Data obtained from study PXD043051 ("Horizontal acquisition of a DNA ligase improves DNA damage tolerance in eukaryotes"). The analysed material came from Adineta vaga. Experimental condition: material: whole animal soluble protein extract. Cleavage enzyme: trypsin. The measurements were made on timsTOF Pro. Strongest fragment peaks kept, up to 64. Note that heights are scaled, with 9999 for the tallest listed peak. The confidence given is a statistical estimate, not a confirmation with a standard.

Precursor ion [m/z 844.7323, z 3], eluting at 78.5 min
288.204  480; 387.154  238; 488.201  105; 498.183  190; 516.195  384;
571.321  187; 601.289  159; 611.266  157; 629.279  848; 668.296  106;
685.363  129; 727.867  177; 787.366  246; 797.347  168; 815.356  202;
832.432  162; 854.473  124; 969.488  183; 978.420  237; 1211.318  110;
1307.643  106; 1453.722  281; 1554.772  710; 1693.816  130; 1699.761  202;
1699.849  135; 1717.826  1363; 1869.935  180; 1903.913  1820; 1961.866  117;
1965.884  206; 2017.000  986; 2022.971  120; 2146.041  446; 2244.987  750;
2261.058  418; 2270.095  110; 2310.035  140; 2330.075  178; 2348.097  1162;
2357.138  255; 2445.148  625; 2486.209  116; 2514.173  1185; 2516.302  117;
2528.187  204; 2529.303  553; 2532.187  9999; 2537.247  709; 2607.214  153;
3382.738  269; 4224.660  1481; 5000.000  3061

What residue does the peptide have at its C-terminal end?
R = arginine.

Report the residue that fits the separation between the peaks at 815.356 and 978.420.
The separation is 163.064, consistent with tyrosine (Y) at residue mass 163.063.

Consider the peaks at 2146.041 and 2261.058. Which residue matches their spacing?
For a gap of 115.017, the match is aspartate (D), with residue mass 115.027.

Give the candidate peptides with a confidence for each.
SPSDEIWYTQQLDHFNPADIR, 0.99

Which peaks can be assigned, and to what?
- y2, 288.204
- b4, 387.154
- a5, 488.201
- b5-H2O, 498.183
- b5, 516.195
- y5, 571.321
- b6-H2O, 611.266
- b6, 629.279
- y6, 685.363
- a7, 787.366
- b7-H2O, 797.347
- b7, 815.356
- y7, 832.432
- y8, 969.488
- b8, 978.420
- y11-H2O, 1307.643
- y12, 1453.722
- y13, 1554.772
- y14, 1717.826
- y15, 1903.913
- b16, 1961.866
- y16, 2017.000
- y17, 2146.041
- b19, 2244.987
- y18, 2261.058
- y19-H2O, 2330.075
- y19, 2348.097
- y20, 2445.148
- precursor, 2532.187

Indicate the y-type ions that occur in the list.
y2, y5, y6, y7, y8, y12, y13, y14, y15, y16, y17, y18, y19 and y20.